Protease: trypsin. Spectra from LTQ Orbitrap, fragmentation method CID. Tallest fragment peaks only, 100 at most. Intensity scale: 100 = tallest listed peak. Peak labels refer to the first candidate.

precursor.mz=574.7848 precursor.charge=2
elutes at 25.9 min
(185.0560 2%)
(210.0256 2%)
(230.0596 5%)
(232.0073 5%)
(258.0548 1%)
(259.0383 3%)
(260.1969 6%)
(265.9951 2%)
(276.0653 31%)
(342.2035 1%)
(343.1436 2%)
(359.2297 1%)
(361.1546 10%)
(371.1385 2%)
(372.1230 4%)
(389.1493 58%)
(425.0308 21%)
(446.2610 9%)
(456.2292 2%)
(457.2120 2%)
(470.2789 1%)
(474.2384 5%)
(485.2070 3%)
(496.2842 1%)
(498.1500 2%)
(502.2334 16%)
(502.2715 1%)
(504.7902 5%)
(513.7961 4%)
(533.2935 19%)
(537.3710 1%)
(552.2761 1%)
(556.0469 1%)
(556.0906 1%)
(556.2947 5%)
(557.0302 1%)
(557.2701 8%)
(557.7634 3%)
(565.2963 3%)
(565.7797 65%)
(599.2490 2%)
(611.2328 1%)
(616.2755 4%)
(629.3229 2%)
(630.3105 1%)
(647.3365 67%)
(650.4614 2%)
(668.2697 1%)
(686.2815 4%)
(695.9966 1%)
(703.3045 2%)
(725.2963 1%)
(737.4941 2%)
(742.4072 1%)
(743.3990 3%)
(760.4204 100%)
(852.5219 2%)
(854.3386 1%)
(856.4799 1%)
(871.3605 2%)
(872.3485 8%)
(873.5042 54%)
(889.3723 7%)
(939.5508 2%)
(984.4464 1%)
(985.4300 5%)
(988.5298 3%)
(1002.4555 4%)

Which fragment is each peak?
260.1969 -> y2 +LK; 446.2610 -> y4 +GE; 533.2935 -> y5 +S; 647.3365 -> y6 +N; 760.4204 -> y7 +L; 873.5042 -> y8 +I; 988.5298 -> y9 +D; 276.0653 -> b2 +C[+57.0215]D; 389.1493 -> b3 +I; 502.2334 -> b4 +L; 616.2755 -> b5 +N; 703.3045 -> b6 +S; 889.3723 -> b8 +GE; 1002.4555 -> b9 +L; 629.3229 -> y6-18; 630.3105 -> y6-17; 742.4072 -> y7-18; 743.3990 -> y7-17; 856.4799 -> y8-17; 258.0548 -> b2-18; 371.1385 -> b3-18; 599.2490 -> b5-17; 686.2815 -> b6-17; 871.3605 -> b8-18; 872.3485 -> b8-17; 984.4464 -> b9-18; 985.4300 -> b9-17; 361.1546 -> a3; 474.2384 -> a4; 565.7797 -> prec-18^2; 342.2035 -> internal DIL

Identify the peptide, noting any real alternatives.
#1 C[+57.0215]DILNSGELK (confidence 0.99)

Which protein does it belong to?
Pyruvate kinase (pyk, Q99TG5), residues 144 to 153.

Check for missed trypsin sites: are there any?
The peptide contains none.

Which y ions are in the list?
y2, y4, y5, y6, y7, y8 and y9.

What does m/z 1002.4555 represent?
The peak at m/z 1002.4555 comes from b9, that is, the first 9 residues (CDILNSGEL), charge 1+.